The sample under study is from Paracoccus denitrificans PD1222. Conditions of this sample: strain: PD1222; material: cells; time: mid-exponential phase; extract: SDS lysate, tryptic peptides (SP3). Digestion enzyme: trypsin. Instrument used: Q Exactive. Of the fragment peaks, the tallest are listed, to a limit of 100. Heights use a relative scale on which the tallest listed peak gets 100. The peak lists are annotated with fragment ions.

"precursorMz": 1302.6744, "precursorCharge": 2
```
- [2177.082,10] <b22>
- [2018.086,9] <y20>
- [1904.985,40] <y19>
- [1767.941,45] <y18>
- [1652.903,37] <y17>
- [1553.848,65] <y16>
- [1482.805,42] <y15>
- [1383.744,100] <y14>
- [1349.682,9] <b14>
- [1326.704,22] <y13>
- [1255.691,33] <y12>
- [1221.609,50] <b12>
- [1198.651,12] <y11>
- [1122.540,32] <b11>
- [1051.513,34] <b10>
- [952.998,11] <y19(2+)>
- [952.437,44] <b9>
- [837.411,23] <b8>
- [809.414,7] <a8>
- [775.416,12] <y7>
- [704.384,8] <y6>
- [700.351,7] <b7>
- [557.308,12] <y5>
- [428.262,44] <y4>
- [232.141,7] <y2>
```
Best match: AETGEVLHDVAVGAGPLNVAFEPVGR
Match probability: 0.99
Runners-up: n/a
Formula: C115H182N32O37
Mass error: -0.0 ppm
Matched intensity: 100%
Bonds covered: 15 of 25
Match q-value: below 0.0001
Protein: ATP-binding protein (Pden_2566, A1B559)
Observed mass: 2603.334 Da
Residues whose order the peaks leave open: A1-V6, P16-V19, P23-V24, G25-R26